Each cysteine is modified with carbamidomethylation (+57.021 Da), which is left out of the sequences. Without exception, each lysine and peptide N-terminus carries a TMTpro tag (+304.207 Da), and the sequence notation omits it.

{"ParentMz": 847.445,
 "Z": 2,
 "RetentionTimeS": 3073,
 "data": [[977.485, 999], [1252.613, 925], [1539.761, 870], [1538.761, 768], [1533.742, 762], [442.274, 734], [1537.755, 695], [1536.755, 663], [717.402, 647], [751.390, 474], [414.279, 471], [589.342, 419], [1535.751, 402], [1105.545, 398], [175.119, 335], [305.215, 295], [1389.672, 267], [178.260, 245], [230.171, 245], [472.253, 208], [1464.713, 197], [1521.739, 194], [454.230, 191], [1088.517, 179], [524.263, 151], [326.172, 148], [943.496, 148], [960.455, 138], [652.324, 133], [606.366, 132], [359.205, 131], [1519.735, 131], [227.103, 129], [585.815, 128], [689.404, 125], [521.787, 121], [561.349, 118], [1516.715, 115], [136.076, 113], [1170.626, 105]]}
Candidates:
- HFQPEVQWYR (secure, 99%)
Elemental formula: C74[13C]7H113N19[15N]2O19
Theoretical neutral mass: 1692.8697 Da
Bonds covered: 7 of 9
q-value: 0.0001
Protein match: Myomesin-1 (Myom1, Q62234)
Location: 416-425
Order not shown by the fragments: P4-E5, W8-Y9
Assigned peaks:
977.49: y7
1252.61: y9
442.27: b1
717.40: b3
751.39: y5
414.28: a1
589.34: b2
1105.55: y8
175.12: y1
305.22: tag ion
472.25: b5^2
454.23: internal-QPEV
1088.52: y8-NH3
524.26: y3
326.17: internal-PEV
943.50: b5
960.46: y7-NH3
652.32: y4
227.10: internal-PE
585.82: b7^2
689.40: a3
521.79: b6^2
561.35: a2
136.08: immonium Y
1170.63: b7

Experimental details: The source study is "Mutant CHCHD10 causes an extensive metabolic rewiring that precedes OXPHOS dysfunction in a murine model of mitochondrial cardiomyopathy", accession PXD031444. The origin of the sample is Mus musculus. The sample: material: heart. Proteins were cut into peptides with trypsin. Fragmentation: HCD; instrument: Orbitrap Fusion Lumos.